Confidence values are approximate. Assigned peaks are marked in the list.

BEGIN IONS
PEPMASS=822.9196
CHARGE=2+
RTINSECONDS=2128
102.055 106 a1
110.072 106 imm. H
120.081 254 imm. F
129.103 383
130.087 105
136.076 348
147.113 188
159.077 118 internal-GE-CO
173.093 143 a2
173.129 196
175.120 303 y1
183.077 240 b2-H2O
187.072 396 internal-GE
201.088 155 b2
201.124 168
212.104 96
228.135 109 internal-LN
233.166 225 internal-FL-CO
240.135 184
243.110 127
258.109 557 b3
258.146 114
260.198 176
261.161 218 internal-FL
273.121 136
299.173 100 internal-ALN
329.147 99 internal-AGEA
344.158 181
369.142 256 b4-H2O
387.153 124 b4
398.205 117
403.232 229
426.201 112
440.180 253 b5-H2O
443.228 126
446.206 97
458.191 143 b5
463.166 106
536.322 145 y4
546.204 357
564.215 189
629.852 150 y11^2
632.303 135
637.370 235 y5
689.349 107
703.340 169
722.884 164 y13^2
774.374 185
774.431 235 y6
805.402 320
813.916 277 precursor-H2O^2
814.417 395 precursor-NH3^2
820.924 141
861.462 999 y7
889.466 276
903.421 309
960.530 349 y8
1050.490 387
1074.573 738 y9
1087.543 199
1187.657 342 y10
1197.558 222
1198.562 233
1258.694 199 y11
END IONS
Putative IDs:
#1 EAGEALNVSHTTFLR (99%)
Precursor error: -1.3 ppm
Cleavages seen: 11 of 14
Neutral mass: 1643.825 Da
Order not fixed by the main ion series: E1-A2, T12-L14

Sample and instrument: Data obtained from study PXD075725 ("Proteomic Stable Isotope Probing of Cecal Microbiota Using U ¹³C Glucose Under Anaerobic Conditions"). Proteomic stable isotope probing was used to identify active members of mouse cecal microbiota that assimilate carbon from glucose. Cecal microbiota were incubated anaerobically in deoxygenated M9 medium with 100% U-13C glucose, and proteins were analysed by metaproteomics to measure 13C incorporation. Proteins extracted from anaerobic cultures, FASP trypsin digestion (30 kDa filters), desalted; 1 µg peptides on XSelect CSH C18 nanoLC, 90 min gradient, Orbitrap Fusion DDA, HCD MS2 at 30,000 resolution, 5 m/z isolation window. Experimental condition: organism: mouse cecal microbiota; treatment: 100% U-13C glucose labelling; medium: deoxygenated M9 medium with 0.3 g/L sodium thioglycolate; setting: anaerobic incubation. Digestion was done with trypsin. Measured on Orbitrap Fusion Lumos (HCD).